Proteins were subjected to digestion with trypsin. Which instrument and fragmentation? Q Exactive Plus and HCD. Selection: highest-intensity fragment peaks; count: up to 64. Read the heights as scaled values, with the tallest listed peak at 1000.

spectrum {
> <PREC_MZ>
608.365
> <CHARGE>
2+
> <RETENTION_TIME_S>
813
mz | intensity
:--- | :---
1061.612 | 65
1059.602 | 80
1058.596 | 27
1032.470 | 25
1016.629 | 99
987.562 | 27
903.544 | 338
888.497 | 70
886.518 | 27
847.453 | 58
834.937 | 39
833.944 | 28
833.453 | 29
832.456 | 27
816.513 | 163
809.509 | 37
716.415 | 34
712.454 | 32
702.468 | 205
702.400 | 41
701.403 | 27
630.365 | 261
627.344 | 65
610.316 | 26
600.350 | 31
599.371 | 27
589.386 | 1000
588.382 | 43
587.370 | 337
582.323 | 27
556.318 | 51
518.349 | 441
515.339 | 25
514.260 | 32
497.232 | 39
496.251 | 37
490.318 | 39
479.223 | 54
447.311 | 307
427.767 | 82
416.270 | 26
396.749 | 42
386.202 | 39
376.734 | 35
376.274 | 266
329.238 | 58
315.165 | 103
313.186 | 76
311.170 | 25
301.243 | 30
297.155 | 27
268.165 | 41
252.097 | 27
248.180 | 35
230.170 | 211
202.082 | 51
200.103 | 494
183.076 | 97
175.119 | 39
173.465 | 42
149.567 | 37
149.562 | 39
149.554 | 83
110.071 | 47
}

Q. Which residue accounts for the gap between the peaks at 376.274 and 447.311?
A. It works out to 71.037, which fits alanine (A) (residue mass 71.037).

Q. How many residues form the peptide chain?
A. Length: 10 residues.

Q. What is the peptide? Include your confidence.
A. AQISNIAAAK[TMT6plex]
Reliability: 99%

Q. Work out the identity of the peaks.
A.
| m/z | ion |
|---|---|
| 376.274 | y(1) +K[TMT6plex] |
| 447.311 | y(2) +A |
| 518.349 | y(3) +A |
| 589.386 | y(4) +A |
| 702.468 | y(5) +I |
| 816.513 | y(6) +N |
| 903.544 | y(7) +S |
| 1016.629 | y(8) +I |
| 200.103 | b(2) +AQ |
| 313.186 | b(3) +I |
| 514.260 | b(5) +SN |
| 627.344 | b(6) +I |
| 886.518 | y(7)-17 |
| 183.076 | b(2)-17 |
| 496.251 | b(5)-18 |
| 497.232 | b(5)-17 |
| 610.316 | b(6)-17 |
| 202.082 | int SN |
| 297.155 | int ISN-18 |
| 315.165 | int ISN |
| 386.202 | int SNIA |
| 230.170 | cleaved tag |

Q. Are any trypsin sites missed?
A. None present.

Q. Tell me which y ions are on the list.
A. y1, y2, y3, y4, y5, y6, y7 and y8.

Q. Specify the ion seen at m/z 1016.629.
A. You are looking at y(8) at m/z 1016.629, which corresponds to the last 8 residues (ISNIAAAK), charge 1+.

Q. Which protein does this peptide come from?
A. T-complex protein 1 subunit gamma (CTHT_0002430, G0RZC0, Chaetomium thermophilum), residues 44 to 53.